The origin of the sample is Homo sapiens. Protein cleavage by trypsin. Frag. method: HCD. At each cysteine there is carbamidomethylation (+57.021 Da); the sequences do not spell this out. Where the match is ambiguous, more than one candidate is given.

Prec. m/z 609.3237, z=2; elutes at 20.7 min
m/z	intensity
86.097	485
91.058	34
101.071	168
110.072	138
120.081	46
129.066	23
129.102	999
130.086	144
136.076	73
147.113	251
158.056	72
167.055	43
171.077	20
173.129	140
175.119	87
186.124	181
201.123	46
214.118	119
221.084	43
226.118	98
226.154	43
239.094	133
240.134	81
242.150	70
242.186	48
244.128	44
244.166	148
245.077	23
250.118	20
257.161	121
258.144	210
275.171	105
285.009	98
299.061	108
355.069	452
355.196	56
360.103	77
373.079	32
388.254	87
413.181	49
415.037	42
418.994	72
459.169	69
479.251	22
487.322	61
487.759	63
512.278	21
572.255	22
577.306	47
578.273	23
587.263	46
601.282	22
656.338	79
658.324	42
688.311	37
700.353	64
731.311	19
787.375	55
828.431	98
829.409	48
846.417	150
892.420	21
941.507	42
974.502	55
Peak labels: y1 +K (147.113) | y2 +Q (275.171) | y3 +L (388.254) | y4 +V (487.322) | y7 +DED (846.417) | y8 +K (974.502) | y8++ (487.759) | b2 +[+43.0058]-SL (244.128) | b6 (731.311) | y1-H2O (129.102) | y1-NH3 (130.086) | y2-H2O (257.161) | y2-NH3 (258.144) | y8-NH3++ (479.251) | b2-H2O (226.118) | b3-NH3 (355.196) | internal-DED (360.103) | internal-DEDV (459.169) | L/I immonium (86.097) | Q immonium (101.071)
Leading candidate: [+43.0058]-SLKDEDVLQK (0.99)
Elemental formula: C51H88N14O20
Share of listed intensity explained: 51%
Protein: Very-long-chain enoyl-CoA reductase (TECR, Q9NZ01)
Position in protein: 58-67
Organism: Homo sapiens
Order not fixed by the main ion series: S1-L2, D4-D6